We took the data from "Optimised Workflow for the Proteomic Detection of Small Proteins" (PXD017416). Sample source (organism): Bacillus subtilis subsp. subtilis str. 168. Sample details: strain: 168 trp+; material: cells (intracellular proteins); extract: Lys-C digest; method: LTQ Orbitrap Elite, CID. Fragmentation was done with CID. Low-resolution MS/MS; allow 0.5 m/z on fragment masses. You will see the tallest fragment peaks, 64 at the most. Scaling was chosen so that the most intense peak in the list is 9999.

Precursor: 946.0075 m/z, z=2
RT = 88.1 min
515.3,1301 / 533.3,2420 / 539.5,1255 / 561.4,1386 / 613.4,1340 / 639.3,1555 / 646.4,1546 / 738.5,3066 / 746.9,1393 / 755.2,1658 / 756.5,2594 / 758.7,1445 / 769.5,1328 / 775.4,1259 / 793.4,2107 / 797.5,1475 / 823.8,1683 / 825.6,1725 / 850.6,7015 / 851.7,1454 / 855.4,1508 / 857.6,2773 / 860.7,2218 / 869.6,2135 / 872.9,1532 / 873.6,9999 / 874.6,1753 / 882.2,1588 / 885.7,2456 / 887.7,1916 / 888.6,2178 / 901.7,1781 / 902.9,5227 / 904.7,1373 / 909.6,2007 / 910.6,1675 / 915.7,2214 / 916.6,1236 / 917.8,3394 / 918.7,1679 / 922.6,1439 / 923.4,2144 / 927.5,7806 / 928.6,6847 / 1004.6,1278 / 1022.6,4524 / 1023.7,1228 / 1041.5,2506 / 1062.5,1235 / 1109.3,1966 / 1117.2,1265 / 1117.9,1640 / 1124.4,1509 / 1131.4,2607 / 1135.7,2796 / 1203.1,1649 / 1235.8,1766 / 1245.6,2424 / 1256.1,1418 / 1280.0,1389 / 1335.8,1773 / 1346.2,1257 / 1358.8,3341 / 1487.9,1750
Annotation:
515.3,y4-H2O
533.3,y4
639.3,b6-H2O
646.4,y5
738.5,b7-H2O
756.5,b7
775.4,y6-H2O
793.4,y6
850.6,y7
851.7,y7 M+1
869.6,b8
888.6,y16^2
922.6,b9-H2O
1004.6,y9-H2O
1022.6,y9
1041.5,b10
1135.7,y10
1245.6,b12
1335.8,y12
1358.8,b13
1487.9,b14
Best match: DEIVVTVIATGFIEQEK
Conf.: 0.99
Mods: none
Chemical formula: C85H139N19O29
Precursor mass error: +1.0 ppm
Cleavages seen: 9 of 16
Protein match: Cell division protein FtsZ (ftsZ, P17865)
Position in protein: 304-320
Taxon: Bacillus subtilis
Residues the ladder does not order: E2-V5, T6-V7, A9-T10, Q15-K17